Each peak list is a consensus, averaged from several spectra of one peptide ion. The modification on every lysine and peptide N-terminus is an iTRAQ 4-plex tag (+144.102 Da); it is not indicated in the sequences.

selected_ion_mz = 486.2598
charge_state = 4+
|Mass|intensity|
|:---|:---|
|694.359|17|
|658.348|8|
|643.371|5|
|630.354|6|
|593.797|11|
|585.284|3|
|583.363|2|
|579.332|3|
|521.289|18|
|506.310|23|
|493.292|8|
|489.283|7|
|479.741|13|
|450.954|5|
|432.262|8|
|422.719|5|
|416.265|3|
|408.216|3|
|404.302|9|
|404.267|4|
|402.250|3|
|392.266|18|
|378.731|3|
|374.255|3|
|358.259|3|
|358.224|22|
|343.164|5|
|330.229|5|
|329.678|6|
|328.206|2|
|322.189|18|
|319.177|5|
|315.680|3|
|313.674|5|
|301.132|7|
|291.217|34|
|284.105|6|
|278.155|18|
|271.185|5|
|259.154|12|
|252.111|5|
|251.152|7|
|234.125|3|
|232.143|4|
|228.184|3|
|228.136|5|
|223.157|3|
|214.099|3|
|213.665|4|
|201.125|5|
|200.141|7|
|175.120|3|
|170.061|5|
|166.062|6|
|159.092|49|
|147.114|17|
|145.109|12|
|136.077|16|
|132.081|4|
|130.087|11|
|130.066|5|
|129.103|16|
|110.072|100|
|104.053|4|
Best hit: NVYHWNIDIHNTK [confident, 99%]
Explained intensity: 70%
Bond coverage: 11 of 12
Residues the ladder does not order: I7-D8
Fragment annotation:
291.22  y1
392.27  y2
506.31  y3
643.37  y4
322.19  y4++
378.73  y5++
259.15  b1
358.22  b2
521.29  b3
658.35  b4
329.68  b4++
422.72  b5++
479.74  b6++
593.80  b8++
374.26  y2-H2O
489.28  y3-NH3
313.67  y4-NH3++
585.28  b8-NH3++
330.23  a2
493.29  a3
630.35  a4
200.14  int. NI-CO
223.16  int. IH-CO
228.14  int. NI
251.15  int. IH
252.11  int. HN
301.13  int. YH
343.16  int. NID
110.07  Imm-H
136.08  Imm-Y
159.09  Imm-W
145.11  cleaved tag

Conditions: The biological material was derived from Plasmodium falciparum. Fragmentation: HCD.